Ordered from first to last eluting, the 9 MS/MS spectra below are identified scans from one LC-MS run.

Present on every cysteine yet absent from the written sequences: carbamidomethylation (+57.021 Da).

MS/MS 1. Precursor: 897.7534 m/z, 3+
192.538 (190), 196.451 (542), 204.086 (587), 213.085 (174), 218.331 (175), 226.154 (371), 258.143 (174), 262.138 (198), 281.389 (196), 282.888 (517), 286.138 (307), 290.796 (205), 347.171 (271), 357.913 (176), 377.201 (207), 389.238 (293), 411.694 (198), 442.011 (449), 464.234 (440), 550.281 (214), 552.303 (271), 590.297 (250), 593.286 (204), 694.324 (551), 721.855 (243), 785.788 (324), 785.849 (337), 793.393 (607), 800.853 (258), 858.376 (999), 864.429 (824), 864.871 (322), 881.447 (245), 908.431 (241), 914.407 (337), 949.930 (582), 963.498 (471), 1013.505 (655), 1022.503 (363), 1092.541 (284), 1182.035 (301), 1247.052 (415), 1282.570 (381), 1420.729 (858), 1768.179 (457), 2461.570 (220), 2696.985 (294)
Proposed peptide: KAEAEAEEPKEEEEEVAVTESTEK, good, 90%
Interpreted peaks: b8+ = 858.376, y8+ = 864.429, y7+ = 793.393, b17++ = 949.930, y6+ = 694.324, y9+ = 963.498, y4+ = 464.234, b16++ = 914.407, b15++ = 864.871, y21++ = 1182.035, y10+ = 1092.541, y16-H2O++ = 908.431, y3+ = 377.201, y2-H2O+ = 258.143

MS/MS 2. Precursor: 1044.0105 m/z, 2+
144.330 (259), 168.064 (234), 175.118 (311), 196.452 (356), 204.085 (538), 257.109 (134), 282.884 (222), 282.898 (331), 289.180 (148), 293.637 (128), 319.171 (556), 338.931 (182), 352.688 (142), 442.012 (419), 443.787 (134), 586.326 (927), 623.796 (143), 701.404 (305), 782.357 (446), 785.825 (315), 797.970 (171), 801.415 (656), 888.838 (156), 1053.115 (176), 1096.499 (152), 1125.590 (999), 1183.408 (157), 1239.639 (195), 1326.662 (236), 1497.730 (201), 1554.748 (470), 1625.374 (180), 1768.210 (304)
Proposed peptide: SSTGSLGGNSNPNISQPAVGSR, good, 90%
Interpreted peaks: y11+ = 1125.590, y6+ = 586.326, y8+ = 801.415, y3+ = 319.171, y16+ = 1554.748, y1+ = 175.118, y13+ = 1326.662, y15+ = 1497.730, y12+ = 1239.639

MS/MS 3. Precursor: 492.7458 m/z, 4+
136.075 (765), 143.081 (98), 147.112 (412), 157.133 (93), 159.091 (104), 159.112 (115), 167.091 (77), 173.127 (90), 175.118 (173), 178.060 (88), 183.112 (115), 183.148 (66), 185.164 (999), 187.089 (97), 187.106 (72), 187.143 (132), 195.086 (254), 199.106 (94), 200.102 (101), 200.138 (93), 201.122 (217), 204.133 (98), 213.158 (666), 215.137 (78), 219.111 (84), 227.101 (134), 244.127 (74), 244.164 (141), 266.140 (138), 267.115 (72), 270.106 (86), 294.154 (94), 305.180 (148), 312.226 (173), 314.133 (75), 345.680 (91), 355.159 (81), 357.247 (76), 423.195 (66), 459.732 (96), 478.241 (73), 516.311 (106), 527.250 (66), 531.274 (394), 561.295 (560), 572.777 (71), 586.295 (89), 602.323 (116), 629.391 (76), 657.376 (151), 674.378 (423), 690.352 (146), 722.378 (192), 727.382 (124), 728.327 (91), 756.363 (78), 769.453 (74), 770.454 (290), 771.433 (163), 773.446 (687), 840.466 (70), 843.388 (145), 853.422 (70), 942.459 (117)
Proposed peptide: AALGHDYVAQVEQHSSQK, good, 90%
Interpreted peaks: imm(Y) = 136.075, y1+ = 147.112, y7+ = 843.388, y8+ = 942.459, b2+ = 143.081, b7+ = 728.327, y5+ = 586.295, y9-NH3++ = 527.250

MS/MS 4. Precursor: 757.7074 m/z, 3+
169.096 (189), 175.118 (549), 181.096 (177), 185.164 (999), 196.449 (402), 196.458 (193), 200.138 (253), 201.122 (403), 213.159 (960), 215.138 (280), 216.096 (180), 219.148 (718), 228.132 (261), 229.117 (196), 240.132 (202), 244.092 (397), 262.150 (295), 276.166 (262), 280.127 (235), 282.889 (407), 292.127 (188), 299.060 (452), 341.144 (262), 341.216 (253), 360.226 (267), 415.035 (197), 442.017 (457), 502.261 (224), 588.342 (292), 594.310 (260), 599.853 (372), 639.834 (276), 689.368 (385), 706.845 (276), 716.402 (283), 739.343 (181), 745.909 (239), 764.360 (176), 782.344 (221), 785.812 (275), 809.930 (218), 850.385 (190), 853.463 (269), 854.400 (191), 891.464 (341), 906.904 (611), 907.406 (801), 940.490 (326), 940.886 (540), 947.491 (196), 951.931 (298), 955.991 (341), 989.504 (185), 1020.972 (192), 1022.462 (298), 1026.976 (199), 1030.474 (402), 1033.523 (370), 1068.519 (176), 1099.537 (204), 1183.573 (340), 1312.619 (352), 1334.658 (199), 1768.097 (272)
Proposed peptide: LVFVNGDDVENESHQQVVSR, firm, 99%
Interpreted peaks: a2+ = 185.164, b2+ = 213.159, y16++ isotope = 907.406, y16++ = 906.904, y1+ = 175.118, y11+ = 1312.619, y10+ = 1183.573, y8+ = 940.490, y2+ = 262.150, y5+ = 588.342, y6+ = 716.402, y7+ = 853.463, b3+ = 360.226, y18-H2O++ = 1020.972

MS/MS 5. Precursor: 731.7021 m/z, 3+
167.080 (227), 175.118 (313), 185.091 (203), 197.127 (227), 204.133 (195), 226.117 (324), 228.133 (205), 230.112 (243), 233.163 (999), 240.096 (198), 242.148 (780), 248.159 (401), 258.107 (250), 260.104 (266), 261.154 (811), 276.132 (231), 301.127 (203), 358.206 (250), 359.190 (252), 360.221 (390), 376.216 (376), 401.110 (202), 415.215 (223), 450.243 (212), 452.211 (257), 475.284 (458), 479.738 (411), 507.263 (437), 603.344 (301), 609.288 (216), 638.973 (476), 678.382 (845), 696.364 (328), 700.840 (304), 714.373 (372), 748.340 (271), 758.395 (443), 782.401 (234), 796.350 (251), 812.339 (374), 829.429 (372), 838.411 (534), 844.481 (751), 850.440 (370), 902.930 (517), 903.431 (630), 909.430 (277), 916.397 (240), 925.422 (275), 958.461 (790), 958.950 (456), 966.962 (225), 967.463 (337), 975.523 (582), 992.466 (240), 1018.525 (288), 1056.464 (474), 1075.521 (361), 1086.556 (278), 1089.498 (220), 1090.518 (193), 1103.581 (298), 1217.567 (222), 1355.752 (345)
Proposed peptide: LFQECCPQSTDRVVLVGGK, good, 90%
Interpreted peaks: a2+ = 233.163, y13++ = 678.382, y3+ = 261.154, y16++ isotope = 903.431, y15++ = 838.411, y16++ = 902.930, y14++ = 758.395, y4+ = 360.221, y13+ = 1355.752, b16++ isotope = 967.463, b16++ = 966.962, y2+ = 204.133
Further peaks fit a co-eluting peptide: LQHAGPPQEMQMLQQVQTK/3 at m/z 731.37, with b2+ = 242.148, y2+ = 248.159, y3+ = 376.216, b4+ = 450.243, y4+ = 475.284, b5+ = 507.263, y5+ = 603.344, b8+ = 829.429, y7+ = 844.481, b9+ = 958.461, y8+ = 975.523, y9+ = 1103.581, b11+ = 1217.567

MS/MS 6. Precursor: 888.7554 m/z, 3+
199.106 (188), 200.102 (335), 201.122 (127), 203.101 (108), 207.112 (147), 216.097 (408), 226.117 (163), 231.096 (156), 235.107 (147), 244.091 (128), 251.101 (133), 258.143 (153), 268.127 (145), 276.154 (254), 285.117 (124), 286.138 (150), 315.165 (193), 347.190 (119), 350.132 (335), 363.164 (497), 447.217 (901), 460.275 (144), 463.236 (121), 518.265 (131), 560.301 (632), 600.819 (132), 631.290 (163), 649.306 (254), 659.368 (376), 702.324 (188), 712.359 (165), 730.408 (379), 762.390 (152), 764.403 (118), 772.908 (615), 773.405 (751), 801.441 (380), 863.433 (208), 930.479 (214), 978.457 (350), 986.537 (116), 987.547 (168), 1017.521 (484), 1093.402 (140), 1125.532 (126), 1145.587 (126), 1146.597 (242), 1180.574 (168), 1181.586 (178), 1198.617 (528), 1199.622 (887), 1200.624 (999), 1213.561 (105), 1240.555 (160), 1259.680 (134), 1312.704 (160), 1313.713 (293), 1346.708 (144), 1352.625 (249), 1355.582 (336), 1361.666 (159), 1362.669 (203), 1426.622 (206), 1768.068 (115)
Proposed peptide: ISQSQSVFGSGSFGDYSEAAVIGNEK, good, 90%
Interpreted peaks: y4+ = 447.217, y5+ = 560.301, y10+ = 1017.521, y8+ = 801.441, y7+ = 730.408, y6+ = 659.368, y2+ = 276.154, y13+ = 1352.625, y9+ = 930.479, internal QSV = 315.165, y11+ isotope = 1181.586, y11+ = 1180.574, b7-H2O+ = 712.359, y2-H2O+ = 258.143, b2+ = 201.122

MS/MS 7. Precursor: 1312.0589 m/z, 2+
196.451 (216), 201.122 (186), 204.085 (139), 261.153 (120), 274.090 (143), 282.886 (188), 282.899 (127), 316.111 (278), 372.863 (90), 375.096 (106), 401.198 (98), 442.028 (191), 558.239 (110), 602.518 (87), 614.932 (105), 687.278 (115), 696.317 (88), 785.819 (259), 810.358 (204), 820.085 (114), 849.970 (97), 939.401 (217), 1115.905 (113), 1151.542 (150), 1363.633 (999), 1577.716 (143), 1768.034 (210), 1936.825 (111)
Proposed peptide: AEDIEEEDDDVPDLVENFDEASK, good, 90%
Interpreted peaks: y12+ = 1363.633, b3+ = 316.111, y8+ = 939.401, y7+ = 810.358, y10+ = 1151.542, y14+ = 1577.716, b6+ = 687.278, y17+ = 1936.825, b5+ = 558.239, y6+ = 696.317

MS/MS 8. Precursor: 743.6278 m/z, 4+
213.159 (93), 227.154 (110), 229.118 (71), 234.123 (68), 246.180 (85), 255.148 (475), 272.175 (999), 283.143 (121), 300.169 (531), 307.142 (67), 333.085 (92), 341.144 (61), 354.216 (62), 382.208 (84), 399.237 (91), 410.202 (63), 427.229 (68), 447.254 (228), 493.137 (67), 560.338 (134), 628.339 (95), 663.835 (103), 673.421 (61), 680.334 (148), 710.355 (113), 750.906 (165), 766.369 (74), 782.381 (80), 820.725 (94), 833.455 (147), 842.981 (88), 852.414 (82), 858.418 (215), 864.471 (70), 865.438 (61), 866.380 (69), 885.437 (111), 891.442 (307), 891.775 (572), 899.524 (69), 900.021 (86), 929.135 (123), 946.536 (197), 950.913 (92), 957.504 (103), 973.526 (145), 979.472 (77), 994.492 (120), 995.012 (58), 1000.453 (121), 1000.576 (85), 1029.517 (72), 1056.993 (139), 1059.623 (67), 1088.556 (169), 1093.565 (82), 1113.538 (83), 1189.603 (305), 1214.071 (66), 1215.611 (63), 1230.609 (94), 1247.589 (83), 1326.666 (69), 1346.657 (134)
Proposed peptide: WLVLDTDTRDLVSMHTDGNEIISNVK, firm, 99%
Interpreted peaks: a2+ = 272.175, y24+++ isotope = 891.775, b2+ = 300.169, y24+++ = 891.442, y11+ = 1189.603, y4+ = 447.254, y23+++ = 858.418, y10+ = 1088.556, y9+ = 973.526, y5+ = 560.338, y25+++ = 929.135, y19+++ = 710.355, y12++ = 663.835, y22+++ = 820.725, internal LV = 213.159, b3+ = 399.237, y2+ = 246.180, y20-H2O++ = 1113.538, y21+++ = 782.381, internal LD = 229.118, y12+ = 1326.666, y6+ = 673.421

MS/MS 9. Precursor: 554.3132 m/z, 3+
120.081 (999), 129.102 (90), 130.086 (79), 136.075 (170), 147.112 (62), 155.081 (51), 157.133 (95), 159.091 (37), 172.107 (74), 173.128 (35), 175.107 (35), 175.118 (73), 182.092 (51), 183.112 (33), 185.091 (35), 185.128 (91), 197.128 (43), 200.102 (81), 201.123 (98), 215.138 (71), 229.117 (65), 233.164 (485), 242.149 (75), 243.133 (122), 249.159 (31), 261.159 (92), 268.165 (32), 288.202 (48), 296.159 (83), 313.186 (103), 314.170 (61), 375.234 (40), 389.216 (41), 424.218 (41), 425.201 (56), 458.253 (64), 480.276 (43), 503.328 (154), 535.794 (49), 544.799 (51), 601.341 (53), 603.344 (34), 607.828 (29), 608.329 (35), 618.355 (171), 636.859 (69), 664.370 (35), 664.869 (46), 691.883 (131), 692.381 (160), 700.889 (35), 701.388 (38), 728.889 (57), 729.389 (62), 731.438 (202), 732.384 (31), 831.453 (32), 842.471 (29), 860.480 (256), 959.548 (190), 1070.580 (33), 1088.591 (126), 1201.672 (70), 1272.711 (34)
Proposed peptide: FLQALEVELDSLRK, firm, 99%
Interpreted peaks: imm(F) = 120.081, a2+ = 233.164, y7+ = 860.480, y6+ = 731.438, y8+ = 959.548, y5+ = 618.355, y12-NH3++ = 692.381, y4+ = 503.328, y12-H2O++ = 691.883, y9+ = 1088.591, internal LE = 243.133, internal LQA = 313.186, internal SL = 201.123, internal AL-CO = 157.133, b2+ = 261.159, internal AL = 185.128, y1-H2O+ = 129.102, internal ALE-H2O = 296.159, internal QA = 200.102, y1-NH3+ = 130.086, internal LQ = 242.149, internal QA-CO = 172.107, internal LE-CO = 215.138, y10+ = 1201.672, y11++ = 636.859, internal EV = 229.117, y1+ = 147.112, internal ALE = 314.170, y10++ = 601.341, y9++ = 544.799, y9-H2O++ = 535.794, y8++ = 480.276, b3+ = 389.216, y12++ isotope = 701.388, internal SL-CO = 173.128, y12++ = 700.889, y11+ = 1272.711, y9-H2O+ = 1070.580, internal SL-H2O = 183.112, y7-H2O+ = 842.471

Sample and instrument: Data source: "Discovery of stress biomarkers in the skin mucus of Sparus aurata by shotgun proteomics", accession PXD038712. The biological material was derived from Sparus aurata. Conditions of this sample: material: skin mucus; treatment: hypoxia. The digestion used trypsin. MS used: Q Exactive.